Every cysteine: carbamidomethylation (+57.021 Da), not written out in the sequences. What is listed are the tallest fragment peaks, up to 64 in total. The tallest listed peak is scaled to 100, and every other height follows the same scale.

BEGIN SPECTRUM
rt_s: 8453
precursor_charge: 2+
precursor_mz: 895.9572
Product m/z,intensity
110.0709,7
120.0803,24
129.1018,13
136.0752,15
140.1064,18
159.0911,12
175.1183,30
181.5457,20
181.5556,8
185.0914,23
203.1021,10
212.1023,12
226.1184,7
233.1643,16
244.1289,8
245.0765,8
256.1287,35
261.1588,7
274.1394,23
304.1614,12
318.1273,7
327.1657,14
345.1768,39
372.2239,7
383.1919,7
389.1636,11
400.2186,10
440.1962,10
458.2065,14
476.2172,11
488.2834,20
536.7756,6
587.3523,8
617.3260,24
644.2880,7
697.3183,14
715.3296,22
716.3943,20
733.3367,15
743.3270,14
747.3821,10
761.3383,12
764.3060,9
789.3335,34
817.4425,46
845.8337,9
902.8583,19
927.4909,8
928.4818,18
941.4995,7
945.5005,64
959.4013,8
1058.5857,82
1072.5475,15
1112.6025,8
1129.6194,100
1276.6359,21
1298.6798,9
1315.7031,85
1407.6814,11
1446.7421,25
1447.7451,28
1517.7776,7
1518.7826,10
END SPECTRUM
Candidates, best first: {"TTAAMWALQTVEK[+56.0262]ER": "highly likely, 90%"}
Elemental formula: C78H127N21O25S | Explained intensity: 69% | Residues whose order the peaks leave open: none
Fragment annotation: W immonium = 159.0911 | y1 = 175.1183 | b2-H2O = 185.0914 | b2 = 203.1021 | int(TAA-H2O) = 226.1184 | int(TAA) = 244.1289 | b3-H2O = 256.1287 | b3 = 274.1394 | y2 = 304.1614 | int(MW) = 318.1273 | b4-H2O = 327.1657 | b4 = 345.1768 | int(AMW) = 389.1636 | b5-H2O = 458.2065 | b5 = 476.2172 | y3 = 488.2834 | y4 = 617.3260 | b6-H2O = 644.2880 | b7-H2O = 715.3296 | y5 = 716.3943 | b7 = 733.3367 | y6 = 817.4425 | y7-H2O = 927.4909 | y7-NH3 = 928.4818 | y7 = 945.5005 | y8 = 1058.5857 | y9-NH3 = 1112.6025 | y9 = 1129.6194 | y10-NH3 = 1298.6798 | y10 = 1315.7031 | y11 = 1446.7421 | y11 isotope = 1447.7451 | y12 = 1517.7776 | y12 isotope = 1518.7826

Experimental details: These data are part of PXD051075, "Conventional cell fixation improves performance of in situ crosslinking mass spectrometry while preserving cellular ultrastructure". Species listed for the study: Escherichia coli and Homo sapiens. Enzymatic digestion was performed using trypsin. How were the spectra acquired? On Orbitrap Eclipse, using HCD.